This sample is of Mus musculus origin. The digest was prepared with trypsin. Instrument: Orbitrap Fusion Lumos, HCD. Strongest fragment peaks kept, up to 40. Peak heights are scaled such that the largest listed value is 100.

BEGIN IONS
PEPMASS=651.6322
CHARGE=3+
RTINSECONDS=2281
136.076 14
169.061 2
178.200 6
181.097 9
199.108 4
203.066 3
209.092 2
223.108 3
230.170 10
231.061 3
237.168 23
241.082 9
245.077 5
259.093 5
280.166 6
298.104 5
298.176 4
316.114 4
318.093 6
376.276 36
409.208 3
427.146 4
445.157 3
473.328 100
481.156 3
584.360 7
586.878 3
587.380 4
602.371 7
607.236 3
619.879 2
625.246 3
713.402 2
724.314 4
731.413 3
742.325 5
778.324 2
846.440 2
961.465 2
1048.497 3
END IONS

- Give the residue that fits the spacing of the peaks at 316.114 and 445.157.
  That is a gap of 129.043, so it matches glutamate (E) (residue mass 129.043).

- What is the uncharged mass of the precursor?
  Evaluating 3 × (m/z − 1.00728) gives 1951.875 Da.

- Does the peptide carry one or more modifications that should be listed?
  Yes, a TMT 6/10/11-plex tag on K15.

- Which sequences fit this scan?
  EGEEPTVYSDDEEPK[TMT6plex], secure

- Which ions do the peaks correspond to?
  376.276 y1, 473.328 y2, 237.168 y2²⁺, 602.371 y3, 731.413 y4, 846.440 y5, 961.465 y6, 1048.497 y7, 316.114 b3, 445.157 b4, 742.325 b7, 584.360 y3-H2O, 713.402 y4-H2O, 169.061 b2-H2O, 298.104 b3-H2O, 427.146 b4-H2O, 625.246 b6-H2O, 724.314 b7-H2O, 181.097 internal PT-H2O, 199.108 internal PT, 203.066 internal SD, 231.061 internal DD, 241.082 internal EE-H2O, 245.077 internal DE, 259.093 internal EE, 280.166 internal PTV-H2O, 298.176 internal PTV, 318.093 internal SDD, 481.156 internal YSDD, 136.076 imm Y, 230.170 intact tag

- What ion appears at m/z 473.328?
  It is y2 at m/z 473.328: the last 2 residues (PK), charge 1+.

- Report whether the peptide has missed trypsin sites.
  No site was missed.